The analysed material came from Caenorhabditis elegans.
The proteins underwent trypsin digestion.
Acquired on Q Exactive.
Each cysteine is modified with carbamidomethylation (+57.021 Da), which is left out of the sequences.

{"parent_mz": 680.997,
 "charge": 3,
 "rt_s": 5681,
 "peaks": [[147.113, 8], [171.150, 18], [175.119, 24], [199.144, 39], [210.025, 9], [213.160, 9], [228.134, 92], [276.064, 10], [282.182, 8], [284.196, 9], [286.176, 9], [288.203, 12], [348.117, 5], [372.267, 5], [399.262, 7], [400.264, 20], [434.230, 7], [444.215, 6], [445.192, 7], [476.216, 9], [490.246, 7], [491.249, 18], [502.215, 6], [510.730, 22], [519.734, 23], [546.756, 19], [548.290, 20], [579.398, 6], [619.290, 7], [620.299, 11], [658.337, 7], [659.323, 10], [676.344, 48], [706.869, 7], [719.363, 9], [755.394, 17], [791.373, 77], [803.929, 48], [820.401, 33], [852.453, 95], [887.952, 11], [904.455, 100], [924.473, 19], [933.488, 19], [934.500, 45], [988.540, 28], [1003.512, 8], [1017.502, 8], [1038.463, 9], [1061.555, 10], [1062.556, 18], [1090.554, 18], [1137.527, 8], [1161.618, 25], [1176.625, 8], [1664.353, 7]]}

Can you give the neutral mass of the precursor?
Multiplying (m/z − 1.00728) by 3 gives a neutral mass of 2039.969 Da.

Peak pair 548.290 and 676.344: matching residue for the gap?
A difference of 128.054 is observed; it matches glutamine (Q), residue mass 128.059.

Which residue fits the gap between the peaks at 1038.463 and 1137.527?
Observed 99.064, residue mass 99.068, matched to valine (V).

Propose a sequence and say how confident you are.
KHDNDNLNSVIDQMELR
Certainty: high, 99%

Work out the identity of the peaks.
y1 175.119
y2 288.203
y7-NH3 2+ 444.215
b8 2+ 476.216
b9-H2O 2+ 510.730
b9 2+ 519.734
y4 548.290
y5-H2O 658.337
y5-NH3 659.323
y5 676.344
y6 791.373
y7 904.455
y8 1003.512
b9 1038.463
y9 1090.554
b10 1137.527

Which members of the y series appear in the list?
y1, y2, y4, y5, y6, y7, y8 and y9.

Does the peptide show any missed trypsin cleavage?
1 found, after K1.